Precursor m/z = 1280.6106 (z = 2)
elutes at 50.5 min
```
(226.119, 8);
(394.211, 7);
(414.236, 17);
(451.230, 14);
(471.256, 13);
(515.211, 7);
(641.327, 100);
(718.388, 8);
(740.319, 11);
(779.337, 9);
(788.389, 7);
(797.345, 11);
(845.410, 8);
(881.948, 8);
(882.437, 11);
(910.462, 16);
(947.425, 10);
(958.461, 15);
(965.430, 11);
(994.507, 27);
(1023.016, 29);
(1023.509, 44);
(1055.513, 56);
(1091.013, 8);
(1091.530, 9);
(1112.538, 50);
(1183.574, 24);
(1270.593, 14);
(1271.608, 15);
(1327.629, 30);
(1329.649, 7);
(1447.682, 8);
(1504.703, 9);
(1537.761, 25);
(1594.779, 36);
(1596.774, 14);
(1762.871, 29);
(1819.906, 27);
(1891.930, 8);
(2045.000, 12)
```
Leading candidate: unknown

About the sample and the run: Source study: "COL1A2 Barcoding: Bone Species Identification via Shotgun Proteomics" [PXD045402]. Experimental condition: material: bone; organism: Xiphias gladius (swordfish); extract: EDTA-decalcified, heat-gelatinized collagen, trypsin digest. The peptides come from proteins digested with trypsin. Instrument: Q Exactive (fragmentation by HCD).